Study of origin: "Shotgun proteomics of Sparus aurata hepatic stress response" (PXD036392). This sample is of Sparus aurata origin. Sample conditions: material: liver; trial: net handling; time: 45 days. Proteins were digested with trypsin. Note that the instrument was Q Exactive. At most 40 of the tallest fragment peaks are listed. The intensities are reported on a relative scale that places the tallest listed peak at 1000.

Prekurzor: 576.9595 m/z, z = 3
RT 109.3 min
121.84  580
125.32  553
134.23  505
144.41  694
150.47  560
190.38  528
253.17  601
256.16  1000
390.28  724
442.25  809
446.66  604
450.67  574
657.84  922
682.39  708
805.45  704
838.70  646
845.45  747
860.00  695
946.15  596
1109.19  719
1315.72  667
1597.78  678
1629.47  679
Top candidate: [Acetyl]-AGLMAGFGHYTHAVVR
Match confidence: 60%
Runners-up: none of these - 40%
Peak labels:
121.84  580 (unknown)
125.32  553 (unknown)
134.23  505 (unknown)
144.41  694 (unknown)
150.47  560 (unknown)
190.38  528 (unknown)
253.17  601 (unknown)
256.16  1000 (a3)
390.28  724 (unknown)
442.25  809 (unknown)
446.66  604 (unknown)
450.67  574 (unknown)
657.84  922 (y12++)
682.39  708 (y6)
805.45  704 (unknown)
838.70  646 (unknown)
845.45  747 (y7)
860.00  695 (unknown)
946.15  596 (unknown)
1109.19  719 (unknown)
1315.72  667 (unknown)
1597.78  678 (y15-H2O)
1629.47  679 (unknown)